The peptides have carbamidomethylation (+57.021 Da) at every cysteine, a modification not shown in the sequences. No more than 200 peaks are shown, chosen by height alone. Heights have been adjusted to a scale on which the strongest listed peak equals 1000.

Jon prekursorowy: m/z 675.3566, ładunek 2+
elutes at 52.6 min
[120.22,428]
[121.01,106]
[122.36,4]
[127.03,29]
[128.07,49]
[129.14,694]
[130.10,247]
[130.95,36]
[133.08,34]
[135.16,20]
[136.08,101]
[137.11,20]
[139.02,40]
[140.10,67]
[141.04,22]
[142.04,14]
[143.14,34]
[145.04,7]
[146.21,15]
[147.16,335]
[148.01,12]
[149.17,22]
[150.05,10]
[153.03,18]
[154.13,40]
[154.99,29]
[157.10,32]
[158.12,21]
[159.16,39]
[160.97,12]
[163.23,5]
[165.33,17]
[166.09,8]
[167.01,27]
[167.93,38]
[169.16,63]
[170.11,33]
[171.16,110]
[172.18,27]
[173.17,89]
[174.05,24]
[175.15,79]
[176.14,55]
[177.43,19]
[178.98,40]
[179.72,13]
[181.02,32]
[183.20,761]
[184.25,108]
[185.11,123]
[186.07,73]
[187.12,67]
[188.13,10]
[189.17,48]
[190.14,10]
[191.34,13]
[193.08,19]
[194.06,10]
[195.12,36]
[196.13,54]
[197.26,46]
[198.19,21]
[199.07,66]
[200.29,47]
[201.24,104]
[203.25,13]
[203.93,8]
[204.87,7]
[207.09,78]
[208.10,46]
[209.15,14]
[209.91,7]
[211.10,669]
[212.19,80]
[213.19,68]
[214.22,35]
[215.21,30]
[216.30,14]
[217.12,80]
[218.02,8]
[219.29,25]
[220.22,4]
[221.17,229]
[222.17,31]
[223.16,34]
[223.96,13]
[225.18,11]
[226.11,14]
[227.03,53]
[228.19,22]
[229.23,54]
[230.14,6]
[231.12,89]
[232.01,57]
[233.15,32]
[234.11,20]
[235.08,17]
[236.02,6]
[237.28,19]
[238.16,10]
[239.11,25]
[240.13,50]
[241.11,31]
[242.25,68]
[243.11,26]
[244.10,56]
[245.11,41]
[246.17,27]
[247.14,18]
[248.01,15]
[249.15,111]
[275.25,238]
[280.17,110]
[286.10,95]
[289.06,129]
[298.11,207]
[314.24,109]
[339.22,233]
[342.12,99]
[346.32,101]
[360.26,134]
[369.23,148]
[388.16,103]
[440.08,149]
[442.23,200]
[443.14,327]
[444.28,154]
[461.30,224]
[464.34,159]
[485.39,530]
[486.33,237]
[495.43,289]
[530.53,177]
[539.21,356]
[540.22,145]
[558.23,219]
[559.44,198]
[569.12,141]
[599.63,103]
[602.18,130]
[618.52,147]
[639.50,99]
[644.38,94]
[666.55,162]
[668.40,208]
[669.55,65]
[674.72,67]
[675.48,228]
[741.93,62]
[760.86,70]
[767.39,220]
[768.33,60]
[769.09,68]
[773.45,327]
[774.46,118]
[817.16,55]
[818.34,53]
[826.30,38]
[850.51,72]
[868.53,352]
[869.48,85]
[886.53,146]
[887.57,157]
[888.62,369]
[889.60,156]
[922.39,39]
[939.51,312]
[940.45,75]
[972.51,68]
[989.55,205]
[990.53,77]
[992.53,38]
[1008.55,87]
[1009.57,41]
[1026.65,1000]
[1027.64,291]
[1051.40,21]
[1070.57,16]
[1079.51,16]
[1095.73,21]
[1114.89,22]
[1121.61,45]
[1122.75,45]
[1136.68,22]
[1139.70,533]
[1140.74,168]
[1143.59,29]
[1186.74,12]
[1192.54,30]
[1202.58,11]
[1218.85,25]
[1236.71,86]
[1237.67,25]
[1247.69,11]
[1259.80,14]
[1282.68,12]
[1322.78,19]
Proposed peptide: LPLSATVESYNR (firm, 99%)
PTMs: none
Molecular formula: C59H96N16O20
Monoisotopic mass: 1348.6987 Da
Mass error: -0.0 ppm
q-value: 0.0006
Source protein: TNT domain-containing protein (FOXG_09689, A0A0J9WPH2)
Protein positions: 61-72
Taxon: Fusarium oxysporum
Neutral mass: 1348.699 Da
Peak assignments:
175.15	y1
289.06	y2
539.21	y4
668.40	y5
767.39	y6
868.53	y7
939.51	y8
1026.65	y9
1139.70	y10
1236.71	y11
211.10	b2
850.51	y7-H2O
1008.55	y9-H2O
1121.61	y10-H2O
464.34	b5-H2O
183.20	a2
666.55	precursor-H2O++
136.08	imm Y
540.22	y4 isotope
669.55	y5 isotope
768.33	y6 isotope
869.48	y7 isotope
940.45	y8 isotope
1027.64	y9 isotope
1140.74	y10 isotope
1237.67	y11 isotope

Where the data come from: Material from Fusarium oxysporum f. sp. lycopersici 4287 was analysed. Sample details: strain: 4287; extract: secreted proteins, 3 kDa cutoff concentrate, in-gel trypsin digest. Proteins were subjected to digestion with trypsin. MS used: LTQ Orbitrap Elite. Fragment tolerance: 0.5 m/z.